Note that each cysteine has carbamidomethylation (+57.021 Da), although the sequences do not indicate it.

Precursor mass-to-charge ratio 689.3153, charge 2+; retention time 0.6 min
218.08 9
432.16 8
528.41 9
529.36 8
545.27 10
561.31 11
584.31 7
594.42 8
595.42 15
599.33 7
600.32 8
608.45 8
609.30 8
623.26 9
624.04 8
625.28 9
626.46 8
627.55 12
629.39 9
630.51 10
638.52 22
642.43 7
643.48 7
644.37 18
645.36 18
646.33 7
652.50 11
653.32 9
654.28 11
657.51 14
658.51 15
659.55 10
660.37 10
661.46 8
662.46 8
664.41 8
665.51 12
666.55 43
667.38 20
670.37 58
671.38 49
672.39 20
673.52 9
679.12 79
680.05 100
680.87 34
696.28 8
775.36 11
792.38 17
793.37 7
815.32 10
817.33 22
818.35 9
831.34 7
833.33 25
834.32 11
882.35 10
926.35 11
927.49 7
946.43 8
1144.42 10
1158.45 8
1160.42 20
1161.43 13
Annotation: none
First choice: unassigned

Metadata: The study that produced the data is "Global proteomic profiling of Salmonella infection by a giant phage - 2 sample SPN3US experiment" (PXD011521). Enzyme: trypsin. Run on LTQ Orbitrap Velos. MS2 resolution: low (0.5 m/z tolerance).